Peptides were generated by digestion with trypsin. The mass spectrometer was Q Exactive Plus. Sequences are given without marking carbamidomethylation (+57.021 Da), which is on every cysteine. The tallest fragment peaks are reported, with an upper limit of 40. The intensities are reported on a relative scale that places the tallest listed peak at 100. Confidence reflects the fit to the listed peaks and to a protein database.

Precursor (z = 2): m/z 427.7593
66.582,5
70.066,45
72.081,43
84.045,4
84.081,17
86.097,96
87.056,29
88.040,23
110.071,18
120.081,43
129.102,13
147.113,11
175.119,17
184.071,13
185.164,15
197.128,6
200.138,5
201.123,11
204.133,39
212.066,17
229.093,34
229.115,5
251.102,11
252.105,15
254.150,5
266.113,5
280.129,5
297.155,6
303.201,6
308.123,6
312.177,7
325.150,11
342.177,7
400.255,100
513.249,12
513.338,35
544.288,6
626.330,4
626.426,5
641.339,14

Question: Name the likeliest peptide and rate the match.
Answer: NNLLPVGK (prob. 0.99)

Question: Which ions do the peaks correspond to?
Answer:
70.066,imm. P
72.081,imm. V
84.081,imm. K-NH3
86.097,imm. L/I
87.056,a1
129.102,y1-H2O
147.113,y1
197.128,int PV
204.133,y2
212.066,b2-NH3
229.093,b2
254.150,int PVG
303.201,y3
325.150,b3-NH3
342.177,b3
400.255,y4
513.338,y5
626.426,y6

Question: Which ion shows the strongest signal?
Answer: It is y4 at m/z 400.255: the last 4 residues (PVGK), charge 1+.

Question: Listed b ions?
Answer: b2 and b3.

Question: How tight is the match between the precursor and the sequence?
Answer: Calculated m/z 427.7584 implies an error of +2.2 ppm.